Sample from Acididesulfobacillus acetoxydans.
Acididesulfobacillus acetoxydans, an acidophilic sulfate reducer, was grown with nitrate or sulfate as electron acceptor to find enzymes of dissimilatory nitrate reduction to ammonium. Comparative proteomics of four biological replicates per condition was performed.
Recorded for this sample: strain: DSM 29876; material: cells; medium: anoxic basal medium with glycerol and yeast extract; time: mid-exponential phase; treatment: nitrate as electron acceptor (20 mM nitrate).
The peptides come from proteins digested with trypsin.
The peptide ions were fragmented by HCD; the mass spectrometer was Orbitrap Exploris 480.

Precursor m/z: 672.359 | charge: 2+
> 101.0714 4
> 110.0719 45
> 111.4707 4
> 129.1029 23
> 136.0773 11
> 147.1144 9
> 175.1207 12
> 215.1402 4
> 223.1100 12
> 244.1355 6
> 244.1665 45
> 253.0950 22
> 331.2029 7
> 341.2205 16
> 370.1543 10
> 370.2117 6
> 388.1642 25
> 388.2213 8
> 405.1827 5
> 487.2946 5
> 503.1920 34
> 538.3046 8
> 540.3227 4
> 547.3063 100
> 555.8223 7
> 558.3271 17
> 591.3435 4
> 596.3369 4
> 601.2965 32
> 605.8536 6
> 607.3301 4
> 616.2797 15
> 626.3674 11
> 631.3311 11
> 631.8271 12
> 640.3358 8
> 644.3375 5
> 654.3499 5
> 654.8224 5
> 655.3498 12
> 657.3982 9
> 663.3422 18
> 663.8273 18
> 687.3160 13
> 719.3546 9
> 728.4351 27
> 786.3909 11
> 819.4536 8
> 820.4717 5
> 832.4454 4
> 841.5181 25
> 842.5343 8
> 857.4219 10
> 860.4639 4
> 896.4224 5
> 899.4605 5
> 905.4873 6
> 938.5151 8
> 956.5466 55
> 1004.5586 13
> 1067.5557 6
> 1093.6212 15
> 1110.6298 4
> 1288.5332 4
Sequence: SYHDIAVAVGSPK, probability 99%
Chemical formula: C60H94N16O19; Matched intensity: 69%; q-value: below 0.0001; Source protein: Methylated-DNA--protein-cysteine methyltransferase (DEACI_1070, A0A8S0XVN8); Residues the ladder does not order: S1-Y2
Assignments: 147.11 -> y1 | 244.17 -> y2 | 331.20 -> y3 | 388.22 -> y4 | 487.29 -> y5 | 558.33 -> y6 | 657.40 -> y7 | 728.44 -> y8 | 841.52 -> y9 | 956.55 -> y10 | 1093.62 -> y11 | 547.31 -> y11 2+ | 388.16 -> b3 | 503.19 -> b4 | 616.28 -> b5 | 687.32 -> b6 | 786.39 -> b7 | 857.42 -> b8 | 129.10 -> y1-H2O | 370.21 -> y4-H2O | 540.32 -> y6-H2O | 538.30 -> y11-H2O 2+ | 370.15 -> b3-H2O | 223.11 -> a2 | 663.34 -> parent-H2O 2+ | 253.10 -> internal-HD | 341.22 -> internal-AVAV | 110.07 -> H immonium | 136.08 -> Y immonium